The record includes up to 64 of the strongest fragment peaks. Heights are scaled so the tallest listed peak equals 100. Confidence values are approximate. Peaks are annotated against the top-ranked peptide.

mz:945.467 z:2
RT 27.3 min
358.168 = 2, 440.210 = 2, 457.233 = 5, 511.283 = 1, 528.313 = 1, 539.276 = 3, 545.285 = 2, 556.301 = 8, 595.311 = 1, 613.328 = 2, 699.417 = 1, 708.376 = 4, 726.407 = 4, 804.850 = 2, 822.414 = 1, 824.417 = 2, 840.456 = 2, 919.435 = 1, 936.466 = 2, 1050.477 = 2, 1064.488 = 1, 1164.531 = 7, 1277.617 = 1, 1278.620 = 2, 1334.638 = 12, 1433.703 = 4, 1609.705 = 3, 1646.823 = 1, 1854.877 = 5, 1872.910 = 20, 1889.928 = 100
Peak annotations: 1889.928 p | 1334.638 y11 | 556.301 b6 | 1164.531 y9 | 457.233 b5 | 708.376 y5 | 726.407 b8 | 1433.703 y12 | 539.276 b6-NH3 | 936.466 y7 | 358.168 b4 | 1050.477 y8 | 440.210 b5-NH3 | 840.456 b9 | 1278.620 y10 iso1 | 613.328 b7 | 528.313 a6 | 1646.823 y14 | 1277.617 y10 | 595.311 b7-H2O | 822.414 y6 | 919.435 y7-NH3
Putative IDs: {"SGVNVVGLNNNNYQIER": "99%"}
Formula: C79H128N26O28; Monoisotopic mass: 1888.9391 Da; Intensity explained: 82%; Cleavages seen: 10 of 16; Protein's organism: Periconia digitata; Termini: one end was not made by the enzyme; Order not fixed by the main ion series: S1-V3, Y13-R17

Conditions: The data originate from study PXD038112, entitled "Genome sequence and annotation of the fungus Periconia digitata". Organism(s): Periconia digitata. Sample details: strain: Y3 (CNCM I-4278); material: mycelium. Proteins were digested with trypsin. Mass spectrometer: timsTOF Pro.